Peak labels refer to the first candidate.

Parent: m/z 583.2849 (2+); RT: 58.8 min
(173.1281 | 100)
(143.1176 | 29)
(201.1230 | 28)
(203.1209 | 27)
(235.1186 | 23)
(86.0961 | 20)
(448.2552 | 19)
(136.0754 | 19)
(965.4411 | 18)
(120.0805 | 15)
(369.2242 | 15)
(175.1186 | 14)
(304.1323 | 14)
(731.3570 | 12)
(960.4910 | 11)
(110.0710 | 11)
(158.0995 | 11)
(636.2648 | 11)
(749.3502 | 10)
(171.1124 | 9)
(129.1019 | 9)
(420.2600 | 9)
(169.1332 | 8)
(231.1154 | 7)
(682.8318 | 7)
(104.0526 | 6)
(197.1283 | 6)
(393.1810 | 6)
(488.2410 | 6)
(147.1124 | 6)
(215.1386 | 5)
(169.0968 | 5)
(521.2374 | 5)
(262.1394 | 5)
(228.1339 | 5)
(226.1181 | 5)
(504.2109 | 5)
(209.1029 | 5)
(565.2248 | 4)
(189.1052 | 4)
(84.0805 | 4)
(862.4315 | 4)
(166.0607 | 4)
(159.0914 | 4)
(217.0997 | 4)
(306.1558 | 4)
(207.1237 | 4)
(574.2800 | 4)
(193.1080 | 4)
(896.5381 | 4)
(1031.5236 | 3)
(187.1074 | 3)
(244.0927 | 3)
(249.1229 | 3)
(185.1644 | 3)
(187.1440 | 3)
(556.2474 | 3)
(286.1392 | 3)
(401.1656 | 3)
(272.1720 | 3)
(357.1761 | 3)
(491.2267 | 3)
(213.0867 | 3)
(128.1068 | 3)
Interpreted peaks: 173.1281 a2; 201.1230 b2; 86.0961 Imm-L/I; 965.4411 y8; 304.1323 b3; 636.2648 y5; 749.3502 y6; 129.1019 y1-18; 104.0526 Imm-M; 393.1810 y3; 147.1124 y1; 521.2374 y4; 262.1394 y2; 504.2109 y4-17; 84.0805 Imm-K-17; 862.4315 y7; 574.2800 precursor-18(2+); 357.1761 internal LDQ
Interpretation: SICLLDQMDK
P(correct): 99%
Elemental formula: C48H84N12O17S2 | Error: +2.9 ppm | Share of listed intensity explained: 42% | Backbone bonds with an ion: 8 of 9 | Precursor neutral mass: 1164.555 Da | Cleavage: one end was not made by the enzyme | Order not shown by the fragments: S1-I2

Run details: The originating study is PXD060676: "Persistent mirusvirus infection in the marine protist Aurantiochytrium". Recorded for this sample: organism: Aurantiochytrium limacinum; strain: ATCC MYA-1381. Proteolysis: trypsin. Fragmentation by HCD; spectra measured on Orbitrap Fusion Lumos.